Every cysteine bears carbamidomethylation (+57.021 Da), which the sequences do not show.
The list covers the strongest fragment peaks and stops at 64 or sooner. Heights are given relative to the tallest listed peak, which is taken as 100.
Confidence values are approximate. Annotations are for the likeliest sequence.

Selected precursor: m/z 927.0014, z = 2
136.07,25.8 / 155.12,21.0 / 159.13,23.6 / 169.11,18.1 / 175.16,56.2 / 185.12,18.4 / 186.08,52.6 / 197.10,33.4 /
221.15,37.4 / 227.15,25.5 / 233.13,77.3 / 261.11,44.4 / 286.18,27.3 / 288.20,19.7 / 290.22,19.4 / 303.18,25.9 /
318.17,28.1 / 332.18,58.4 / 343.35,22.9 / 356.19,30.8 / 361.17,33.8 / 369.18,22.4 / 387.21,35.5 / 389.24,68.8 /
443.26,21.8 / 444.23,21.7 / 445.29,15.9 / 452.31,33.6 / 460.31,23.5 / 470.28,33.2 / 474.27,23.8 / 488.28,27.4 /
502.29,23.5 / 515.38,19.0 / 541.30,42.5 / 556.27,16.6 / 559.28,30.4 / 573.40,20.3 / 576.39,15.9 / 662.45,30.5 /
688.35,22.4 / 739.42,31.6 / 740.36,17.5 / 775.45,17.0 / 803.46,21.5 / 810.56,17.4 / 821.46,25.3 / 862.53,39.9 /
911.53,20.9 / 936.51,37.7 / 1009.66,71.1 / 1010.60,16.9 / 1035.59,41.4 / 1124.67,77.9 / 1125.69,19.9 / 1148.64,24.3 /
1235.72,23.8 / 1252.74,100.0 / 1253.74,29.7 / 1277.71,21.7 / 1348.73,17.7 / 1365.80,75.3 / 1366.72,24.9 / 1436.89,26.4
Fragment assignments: y10+ at 1252.74 | y9+ at 1124.67 | y11+ at 1365.80 | y8+ at 1009.66 | a4+ at 389.24 | y1+ at 175.16 | y7+ at 862.53 | y3+ at 387.21 | b5-H2O+ at 470.28 | y5+ at 662.45 | y10+ isotope at 1253.74 | b5+ at 488.28 | y12+ at 1436.89 | imm Y at 136.07 | y11+ isotope at 1366.72 | y10-NH3+ at 1235.72 | a5+ at 460.31 | a6+ at 573.40 | y9+ isotope at 1125.69 | y2+ at 288.20 | y4+ at 515.38 | y11-NH3+ at 1348.73 | y6+ at 775.45 | y8+ isotope at 1010.60
Hits:
1. VGPYALQDFSLFQVLR (0.99)
Molecular formula: C88H133N21O23
Theoretical neutral mass: 1851.9883 Da
Explained intensity: 44%
Protein match: Glutamine-dependent NAD(+) synthetase (nadE, I7GDU2)
Protein positions: 562-577
Taxon: Mycolicibacterium smegmatis
Stretches of unproven order: V1-Y4

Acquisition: Taxonomy: Mycolicibacterium smegmatis. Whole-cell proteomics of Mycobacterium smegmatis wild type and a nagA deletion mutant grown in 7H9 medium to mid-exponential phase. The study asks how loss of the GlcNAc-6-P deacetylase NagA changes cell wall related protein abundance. Recorded for this sample: material: whole cells; medium: Middlebrook 7H9; time: mid-exponential phase (OD600 0.8); genotype: wild type. Proteins were digested with trypsin. The instrument was Orbitrap Fusion. Fragment tolerance: 0.5 m/z.